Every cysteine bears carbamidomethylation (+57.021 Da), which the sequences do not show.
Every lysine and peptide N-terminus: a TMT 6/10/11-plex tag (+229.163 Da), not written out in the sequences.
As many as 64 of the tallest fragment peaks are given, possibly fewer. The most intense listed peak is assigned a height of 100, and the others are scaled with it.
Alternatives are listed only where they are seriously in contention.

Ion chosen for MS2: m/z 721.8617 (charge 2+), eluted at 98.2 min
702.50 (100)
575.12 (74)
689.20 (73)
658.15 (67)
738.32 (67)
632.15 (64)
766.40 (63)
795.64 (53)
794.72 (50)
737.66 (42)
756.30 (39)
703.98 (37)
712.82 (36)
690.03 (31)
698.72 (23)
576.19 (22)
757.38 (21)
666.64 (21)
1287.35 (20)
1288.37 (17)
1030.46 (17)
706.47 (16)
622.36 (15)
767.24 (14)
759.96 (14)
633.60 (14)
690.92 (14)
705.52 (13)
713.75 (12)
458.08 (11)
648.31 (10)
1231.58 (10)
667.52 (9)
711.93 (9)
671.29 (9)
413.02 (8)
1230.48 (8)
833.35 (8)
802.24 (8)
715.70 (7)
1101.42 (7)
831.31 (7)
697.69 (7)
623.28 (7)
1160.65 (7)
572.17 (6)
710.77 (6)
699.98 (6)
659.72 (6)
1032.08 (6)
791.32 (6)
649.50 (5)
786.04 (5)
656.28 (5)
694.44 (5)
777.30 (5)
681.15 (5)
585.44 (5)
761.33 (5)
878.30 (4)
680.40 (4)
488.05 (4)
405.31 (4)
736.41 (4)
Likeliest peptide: LDNVMLDAEGH (low, 55%); another sequence or form (low, 45%)
Annotated peaks: 413.02 -> y4; 458.08 -> b2; 572.17 -> b3; 671.29 -> b4; 712.82 -> prec-H2O 2+; 802.24 -> b5; 1030.46 -> b7; 1101.42 -> b8; 1230.48 -> b9

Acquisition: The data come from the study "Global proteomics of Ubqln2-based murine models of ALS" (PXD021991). The study's record names Homo sapiens and Mus musculus. Urea lysis, reduction/alkylation, methanol-chloroform precipitation, LysC/trypsin digestion, TMT10-plex labelling, basic-pH reversed-phase fractionation (12 fractions), nanoLC C18 with SPS-MS3 on an Orbitrap Fusion. Experimental condition: material: hippocampus; tmt channels: Ubqln2 knockout and wild type littermates mixed; method: TMT10-plex SPS-MS3, Orbitrap Fusion; fraction: 11. The digesting enzyme was trypsin. The data were collected using CID fragmentation. Fragment m/z values are accurate only to about 0.5.